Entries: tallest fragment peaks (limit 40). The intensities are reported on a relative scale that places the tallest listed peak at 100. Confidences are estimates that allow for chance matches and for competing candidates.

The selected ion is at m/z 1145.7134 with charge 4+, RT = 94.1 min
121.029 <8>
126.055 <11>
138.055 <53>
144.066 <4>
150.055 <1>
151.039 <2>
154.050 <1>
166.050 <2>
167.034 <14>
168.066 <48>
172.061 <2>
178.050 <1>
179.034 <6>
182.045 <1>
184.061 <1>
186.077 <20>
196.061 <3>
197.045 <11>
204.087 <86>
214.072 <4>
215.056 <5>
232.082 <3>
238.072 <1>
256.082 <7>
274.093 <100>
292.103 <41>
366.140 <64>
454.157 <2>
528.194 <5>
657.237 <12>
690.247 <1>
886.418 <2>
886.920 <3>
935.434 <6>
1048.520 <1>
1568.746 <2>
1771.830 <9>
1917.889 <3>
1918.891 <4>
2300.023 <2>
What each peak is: nothing assigned
Sequence: no peptide assigned

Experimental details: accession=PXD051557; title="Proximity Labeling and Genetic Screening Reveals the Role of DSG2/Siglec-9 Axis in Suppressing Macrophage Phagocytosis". The origin of the sample is Homo sapiens. Cleaved with trypsin. Instrument: Q Exactive, HCD.